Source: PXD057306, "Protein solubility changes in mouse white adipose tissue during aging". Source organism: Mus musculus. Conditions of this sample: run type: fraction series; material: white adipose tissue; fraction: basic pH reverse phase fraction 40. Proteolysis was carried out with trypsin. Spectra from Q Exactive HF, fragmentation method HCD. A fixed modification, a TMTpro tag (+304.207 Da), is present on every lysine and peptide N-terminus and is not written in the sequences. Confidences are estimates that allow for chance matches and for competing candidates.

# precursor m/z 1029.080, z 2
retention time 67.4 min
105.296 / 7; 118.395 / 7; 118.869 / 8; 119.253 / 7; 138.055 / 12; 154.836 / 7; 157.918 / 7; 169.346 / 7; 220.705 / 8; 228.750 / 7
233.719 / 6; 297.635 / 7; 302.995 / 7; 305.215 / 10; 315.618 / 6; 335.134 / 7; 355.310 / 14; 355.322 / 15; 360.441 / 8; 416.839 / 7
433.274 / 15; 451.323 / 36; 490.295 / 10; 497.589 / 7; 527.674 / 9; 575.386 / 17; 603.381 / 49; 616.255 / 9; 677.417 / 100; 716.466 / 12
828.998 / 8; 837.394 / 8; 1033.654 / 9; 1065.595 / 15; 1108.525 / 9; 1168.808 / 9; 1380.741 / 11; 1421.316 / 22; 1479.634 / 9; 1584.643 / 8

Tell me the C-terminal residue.
Lysine, K.

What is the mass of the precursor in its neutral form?
The value is 2056.145 Da, the product of (m/z − 1.00728) and 2.

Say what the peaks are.
- y1 +K, 451.323
- y3 +PE, 677.417
- b1 +Q, 433.274
- b2 +G, 490.295
- b3 +I, 603.381
- b4 +L, 716.466
- b7 +SFD, 1065.595
- b10 +LSD, 1380.741
- a3, 575.386
- whole tag, 305.215

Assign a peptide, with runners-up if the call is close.
* QGILSFDLSDPEK | 99%

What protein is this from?
Trafficking protein particle complex subunit 11 (Trappc11, B2RXC1), residues 399 to 411.

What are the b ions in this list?
b1, b2, b3, b4, b7 and b10.